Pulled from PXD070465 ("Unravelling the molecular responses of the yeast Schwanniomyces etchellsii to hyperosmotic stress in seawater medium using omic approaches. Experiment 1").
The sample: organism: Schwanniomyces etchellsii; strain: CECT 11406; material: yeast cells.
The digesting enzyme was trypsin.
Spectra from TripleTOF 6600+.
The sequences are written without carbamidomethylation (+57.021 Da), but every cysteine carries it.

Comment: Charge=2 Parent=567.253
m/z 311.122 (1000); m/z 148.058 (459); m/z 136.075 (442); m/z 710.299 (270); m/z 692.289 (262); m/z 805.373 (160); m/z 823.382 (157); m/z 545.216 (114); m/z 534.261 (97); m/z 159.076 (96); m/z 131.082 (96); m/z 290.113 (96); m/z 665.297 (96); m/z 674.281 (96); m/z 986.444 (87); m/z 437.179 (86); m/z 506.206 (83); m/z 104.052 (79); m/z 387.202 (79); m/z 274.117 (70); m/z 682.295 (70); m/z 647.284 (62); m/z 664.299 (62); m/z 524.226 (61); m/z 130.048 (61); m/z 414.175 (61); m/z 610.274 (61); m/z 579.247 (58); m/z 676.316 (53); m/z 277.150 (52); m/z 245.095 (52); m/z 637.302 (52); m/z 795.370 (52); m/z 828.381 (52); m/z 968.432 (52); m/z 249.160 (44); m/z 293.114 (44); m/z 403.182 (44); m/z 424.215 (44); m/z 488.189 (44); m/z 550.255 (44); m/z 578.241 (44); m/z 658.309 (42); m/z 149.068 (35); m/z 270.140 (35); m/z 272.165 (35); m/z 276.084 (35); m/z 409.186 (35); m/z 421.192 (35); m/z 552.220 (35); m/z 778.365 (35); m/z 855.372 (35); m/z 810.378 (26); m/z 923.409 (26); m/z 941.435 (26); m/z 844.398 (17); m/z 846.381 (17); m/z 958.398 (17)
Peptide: SAMFSWIYE [confident]
Mods: none
Formula: C54H72N10O15S
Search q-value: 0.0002
Order not shown by the fragments: S1-A2
Fragment annotation:
* 104.052 = Imm-M
* 130.048 = y1-H2O
* 131.082 = a2
* 136.075 = Imm-Y
* 148.058 = y1
* 159.076 = b2
* 274.117 = internal SW
* 290.113 = b3
* 293.114 = y2-H2O
* 311.122 = y2
* 387.202 = internal SWI
* 424.215 = y3
* 437.179 = b4
* 506.206 = b5-H2O
* 524.226 = b5
* 692.289 = b6-H2O
* 710.299 = b6
* 805.373 = b7-H2O
* 823.382 = b7
* 844.398 = y6
* 968.432 = b8-H2O
* 986.444 = b8